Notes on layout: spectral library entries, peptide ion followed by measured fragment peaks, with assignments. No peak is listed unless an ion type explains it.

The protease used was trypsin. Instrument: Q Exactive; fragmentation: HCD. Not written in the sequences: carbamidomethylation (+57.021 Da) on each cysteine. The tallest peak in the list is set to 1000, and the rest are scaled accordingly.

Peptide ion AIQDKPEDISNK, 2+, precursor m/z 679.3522
(101.071 : 424) [imm Q]
(102.056 : 73) [imm E]
(129.103 : 721) [y1-H2O]
(130.086 : 153) [y1-NH3]
(147.113 : 329) [y1]
(157.134 : 873) [a2]
(185.128 : 354) [b2]
(242.150 : 77) [internal IQ]
(244.093 : 339) [internal QD]
(244.129 : 144) [y2-NH3]
(261.155 : 185) [y2]
(313.188 : 216) [b3]
(331.162 : 116) [y3-NH3]
(342.131 : 86) [internal PED]
(348.189 : 291) [y3]
(372.188 : 136) [internal QDK]
(428.213 : 157) [b4]
(461.271 : 316) [y4]
(576.301 : 109) [y5]
(578.287 : 287) [y10-H2O++]
(578.783 : 468) [y10-NH3++]
(587.293 : 245) [y10++]
(643.835 : 144) [y11++]
(670.337 : 120) [precursor-H2O++]
(785.367 : 119) [y7-NH3]
(802.395 : 1000) [y7]
(897.433 : 190) [b8]
(930.488 : 224) [y8]
(1028.484 : 83) [y9-NH3]
(1045.521 : 389) [y9]
(1097.535 : 84) [b10]
(1156.560 : 212) [y10-NH3]
(1173.571 : 169) [y10]
Estimated probability: 99%

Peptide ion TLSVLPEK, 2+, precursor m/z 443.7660
(129.103 : 115) [y1-H2O]
(130.087 : 70) [y1-NH3]
(147.113 : 152) [y1]
(187.144 : 1000) [a2]
(215.139 : 167) [b2]
(258.144 : 46) [y2-H2O]
(355.198 : 38) [y3-H2O]
(373.209 : 556) [y3]
(486.292 : 109) [y4]
(585.358 : 41) [y5]
(672.394 : 404) [y6]
Estimated probability: 98%

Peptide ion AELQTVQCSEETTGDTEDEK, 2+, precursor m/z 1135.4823
(101.071 : 91) [imm Q]
(147.114 : 61) [y1]
(173.092 : 89) [a2]
(201.088 : 733) [b2]
(230.116 : 84) [internal QT]
(242.150 : 465) [internal LQ]
(258.147 : 74) [y2-H2O]
(276.155 : 288) [y2]
(314.172 : 324) [b3]
(325.188 : 125) [internal LQT-H2O]
(343.199 : 104) [internal LQT]
(371.196 : 70) [internal ELQ]
(391.183 : 216) [y3]
(442.229 : 101) [b4]
(520.225 : 121) [y4]
(525.268 : 287) [b5-H2O]
(543.277 : 323) [b5]
(621.270 : 451) [y5]
(624.337 : 453) [b6-H2O]
(642.347 : 289) [b6]
(736.305 : 71) [y6]
(793.321 : 583) [y7]
(894.375 : 509) [y8]
(995.418 : 530) [y9]
(1124.475 : 421) [y10]
(1253.493 : 254) [y11]
(1340.529 : 732) [y12]
(1483.529 : 78) [y13-NH3]
(1500.558 : 1000) [y13]
(1610.593 : 138) [y14-H2O]
(1611.613 : 912) [y14-NH3]
(1628.620 : 952) [y14]
(1810.713 : 83) [y16-H2O]
(1828.734 : 619) [y16]
Estimated probability: 99%